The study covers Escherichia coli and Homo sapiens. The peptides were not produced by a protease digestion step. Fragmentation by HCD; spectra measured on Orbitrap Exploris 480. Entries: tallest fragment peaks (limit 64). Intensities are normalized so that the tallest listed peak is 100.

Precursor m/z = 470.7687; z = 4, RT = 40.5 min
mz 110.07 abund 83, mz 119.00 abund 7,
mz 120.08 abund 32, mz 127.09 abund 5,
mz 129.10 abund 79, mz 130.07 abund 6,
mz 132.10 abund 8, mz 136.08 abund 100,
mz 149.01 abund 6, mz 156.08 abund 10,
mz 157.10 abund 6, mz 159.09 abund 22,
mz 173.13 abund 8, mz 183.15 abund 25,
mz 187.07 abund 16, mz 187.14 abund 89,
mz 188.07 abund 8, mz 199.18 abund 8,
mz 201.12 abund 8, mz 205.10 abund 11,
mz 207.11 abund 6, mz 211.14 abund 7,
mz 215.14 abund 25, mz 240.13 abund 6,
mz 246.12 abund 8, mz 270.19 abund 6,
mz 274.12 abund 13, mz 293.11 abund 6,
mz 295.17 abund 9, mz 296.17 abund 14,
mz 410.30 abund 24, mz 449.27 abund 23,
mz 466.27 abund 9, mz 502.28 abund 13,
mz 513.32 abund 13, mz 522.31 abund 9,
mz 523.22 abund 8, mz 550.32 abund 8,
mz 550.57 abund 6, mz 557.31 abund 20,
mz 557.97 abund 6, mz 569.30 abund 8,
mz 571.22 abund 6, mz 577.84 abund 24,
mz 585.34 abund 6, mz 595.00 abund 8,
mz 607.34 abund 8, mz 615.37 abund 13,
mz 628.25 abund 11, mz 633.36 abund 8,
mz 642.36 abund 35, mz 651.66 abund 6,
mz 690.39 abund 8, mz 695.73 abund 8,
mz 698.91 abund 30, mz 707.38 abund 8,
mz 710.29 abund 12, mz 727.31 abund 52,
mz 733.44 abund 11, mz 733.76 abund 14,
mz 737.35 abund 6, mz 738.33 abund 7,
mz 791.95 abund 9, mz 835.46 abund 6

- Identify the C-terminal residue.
  Residue: arginine (R).

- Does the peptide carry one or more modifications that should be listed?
  No reportable modification.

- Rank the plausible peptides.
  PLSWIEEKGPGLKRNR (confident)

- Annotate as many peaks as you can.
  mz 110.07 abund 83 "?", mz 119.00 abund 7 "?",
mz 120.08 abund 32 "?", mz 127.09 abund 5 "?",
mz 129.10 abund 79 "?", mz 130.07 abund 6 "?",
mz 132.10 abund 8 "?", mz 136.08 abund 100 "?",
mz 149.01 abund 6 "?", mz 156.08 abund 10 "?",
mz 157.10 abund 6 "?", mz 159.09 abund 22 "imm. W",
mz 173.13 abund 8 "?", mz 183.15 abund 25 "a2",
mz 187.07 abund 16 "?", mz 187.14 abund 89 "?",
mz 188.07 abund 8 "?", mz 199.18 abund 8 "?",
mz 201.12 abund 8 "?", mz 205.10 abund 11 "?",
mz 207.11 abund 6 "?", mz 211.14 abund 7 "b2",
mz 215.14 abund 25 "?", mz 240.13 abund 6 "?",
mz 246.12 abund 8 "?", mz 270.19 abund 6 "?",
mz 274.12 abund 13 "?", mz 293.11 abund 6 "?",
mz 295.17 abund 9 "?", mz 296.17 abund 14 "?",
mz 410.30 abund 24 "?", mz 449.27 abund 23 "y8++",
mz 466.27 abund 9 "y12+++", mz 502.28 abund 13 "?",
mz 513.32 abund 13 "y9++", mz 522.31 abund 9 "?",
mz 523.22 abund 8 "?", mz 550.32 abund 8 "?",
mz 550.57 abund 6 "?", mz 557.31 abund 20 "y14+++",
mz 557.97 abund 6 "?", mz 569.30 abund 8 "b10++",
mz 571.22 abund 6 "?", mz 577.84 abund 24 "y10++",
mz 585.34 abund 6 "?", mz 595.00 abund 8 "y15+++",
mz 607.34 abund 8 "?", mz 615.37 abund 13 "?",
mz 628.25 abund 11 "?", mz 633.36 abund 8 "y11-H2O++",
mz 642.36 abund 35 "y11++", mz 651.66 abund 6 "?",
mz 690.39 abund 8 "y12-NH3++", mz 695.73 abund 8 "?",
mz 698.91 abund 30 "y12++", mz 707.38 abund 8 "?",
mz 710.29 abund 12 "?", mz 727.31 abund 52 "?",
mz 733.44 abund 11 "?", mz 733.76 abund 14 "?",
mz 737.35 abund 6 "?", mz 738.33 abund 7 "?",
mz 791.95 abund 9 "y13++", mz 835.46 abund 6 "y14++"

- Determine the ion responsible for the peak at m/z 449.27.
  The m/z 449.27 peak is y8++, meaning the last 8 residues (GPGLKRNR), charge 2+.

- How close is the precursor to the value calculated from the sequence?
  Using the theoretical m/z of 470.7680, one obtains an error of +1.5 ppm.